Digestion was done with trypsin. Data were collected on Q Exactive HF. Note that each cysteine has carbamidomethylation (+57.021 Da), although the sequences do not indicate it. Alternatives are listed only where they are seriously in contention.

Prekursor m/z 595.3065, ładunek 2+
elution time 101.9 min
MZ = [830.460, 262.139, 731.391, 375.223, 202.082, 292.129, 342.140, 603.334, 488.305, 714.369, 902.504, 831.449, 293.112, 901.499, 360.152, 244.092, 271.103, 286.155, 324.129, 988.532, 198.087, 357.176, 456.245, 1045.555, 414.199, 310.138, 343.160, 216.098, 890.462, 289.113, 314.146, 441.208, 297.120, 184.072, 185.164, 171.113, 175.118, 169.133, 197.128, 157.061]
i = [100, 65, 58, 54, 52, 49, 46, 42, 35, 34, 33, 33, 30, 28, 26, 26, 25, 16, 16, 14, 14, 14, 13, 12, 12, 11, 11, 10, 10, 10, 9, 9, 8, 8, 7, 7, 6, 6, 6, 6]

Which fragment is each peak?
262.14  y(2) +DK
375.22  y(3) +I
488.31  y(4) +I
603.33  y(5) +D
731.39  y(6) +Q
830.46  y(7) +V
901.50  y(8) +A
988.53  y(9) +S
1045.56  y(10) +G
202.08  b(3) +SGG
289.11  b(4) +S
360.15  b(5) +A
714.37  y(6)-NH3
184.07  b(3)-H2O
271.10  b(4)-H2O
342.14  b(5)-H2O
441.21  b(6)-H2O
171.11  internal AV
198.09  internal GSA-H2O
216.10  internal GSA
244.09  internal QD
343.16  internal VQD
357.18  internal QDI
414.20  internal AVQD
456.25  internal VQDI

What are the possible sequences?
1. SGGSAVQDIIDK [99%]

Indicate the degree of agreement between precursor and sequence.
theoretical_mz=595.3066; error=-0.2 ppm.

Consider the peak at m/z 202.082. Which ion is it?
At m/z 202.082 the ion is b(3), which denotes the first 3 residues (SGG), charge 1+.

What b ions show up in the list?
b3, b4 and b5.